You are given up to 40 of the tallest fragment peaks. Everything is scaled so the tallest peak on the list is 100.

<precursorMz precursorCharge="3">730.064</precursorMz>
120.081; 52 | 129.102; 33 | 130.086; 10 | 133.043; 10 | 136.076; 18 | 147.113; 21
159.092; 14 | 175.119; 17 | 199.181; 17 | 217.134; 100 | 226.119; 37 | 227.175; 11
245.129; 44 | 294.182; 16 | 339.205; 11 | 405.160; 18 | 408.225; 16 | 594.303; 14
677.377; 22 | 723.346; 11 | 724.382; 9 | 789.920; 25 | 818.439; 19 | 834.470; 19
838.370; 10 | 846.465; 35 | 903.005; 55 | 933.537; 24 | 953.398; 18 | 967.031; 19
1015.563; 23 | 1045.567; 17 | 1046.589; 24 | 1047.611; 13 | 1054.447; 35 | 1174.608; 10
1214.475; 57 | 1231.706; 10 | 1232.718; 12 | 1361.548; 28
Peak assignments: y(1) +R 175.119, y(13)^2+ 789.920, y(14)^2+ +L 846.465, y(15)^2+ +L 903.005, y(16)^2+ +Q 967.031, y(17)^2+ +P 1015.563, y(17)^3+ 677.377, b(9)-18 933.537, b(10)-17 1047.611, parent-17^3+ 724.382, int PQL 339.205, imm Y 136.076
Top candidate: GTPQLLEVILYRDGVEVMR
How sure: very likely
Modifications: none
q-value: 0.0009
Precursor neutral mass: 2187.170 Da
Order taken from the database: G1-T2, E7-M18

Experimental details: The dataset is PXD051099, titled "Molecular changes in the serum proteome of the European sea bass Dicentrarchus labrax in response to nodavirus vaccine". The sample was obtained from Dicentrarchus labrax. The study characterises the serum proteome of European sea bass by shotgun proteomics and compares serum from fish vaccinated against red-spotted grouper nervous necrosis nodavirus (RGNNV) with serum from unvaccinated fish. Conditions of this sample: material: blood serum. Peptides were generated by digestion with trypsin. Spectra from Orbitrap Exploris 480.